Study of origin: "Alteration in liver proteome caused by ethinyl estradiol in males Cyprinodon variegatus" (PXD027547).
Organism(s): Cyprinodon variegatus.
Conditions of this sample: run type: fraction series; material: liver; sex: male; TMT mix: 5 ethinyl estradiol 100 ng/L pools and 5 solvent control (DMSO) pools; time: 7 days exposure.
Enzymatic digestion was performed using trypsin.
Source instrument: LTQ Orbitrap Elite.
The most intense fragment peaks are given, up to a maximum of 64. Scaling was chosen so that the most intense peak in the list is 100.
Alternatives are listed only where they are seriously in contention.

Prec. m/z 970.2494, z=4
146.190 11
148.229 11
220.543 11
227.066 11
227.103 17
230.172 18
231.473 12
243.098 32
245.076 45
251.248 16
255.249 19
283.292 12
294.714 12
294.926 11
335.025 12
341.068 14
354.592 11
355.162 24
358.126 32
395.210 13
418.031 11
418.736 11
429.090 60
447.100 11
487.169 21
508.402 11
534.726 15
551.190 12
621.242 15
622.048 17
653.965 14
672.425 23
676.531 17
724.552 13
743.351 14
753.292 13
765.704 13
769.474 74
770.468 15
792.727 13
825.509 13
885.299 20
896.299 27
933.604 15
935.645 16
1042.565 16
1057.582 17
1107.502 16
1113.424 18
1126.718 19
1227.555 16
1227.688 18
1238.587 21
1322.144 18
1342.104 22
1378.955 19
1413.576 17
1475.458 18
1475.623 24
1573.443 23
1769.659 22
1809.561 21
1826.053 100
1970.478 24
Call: [Acetyl]-AEDEVTPEQLAAIAAENEEPEPVNYK[TMT6plex]PPAQK[TMT6plex], fairly confident, 90%
Modified residues: acetylation on the N-terminus, a TMT 6/10/11-plex tag on K26 and a TMT 6/10/11-plex tag on K31
Chemical formula: C165[13C]8H271N39[15N]2O59
Monoisotopic mass: 3876.9675 Da
Precursor mass error: +0.3 ppm
Explained intensity: 28%
Bond coverage: 8 of 30
Protein: Rho GDP-dissociation inhibitor 1 (ARHGDIA, A0A3Q2GEE8)
Organism: Cyprinodon variegatus
Interpreted peaks: 230.172 (whole tag), 243.098 (b2+), 355.162 (int(PEQ)), 358.126 (b3+), 487.169 (b4+), 672.425 (y4+), 769.474 (y5+), 1042.565 (y14++), 1126.718 (y6+), 1826.053 (y12+)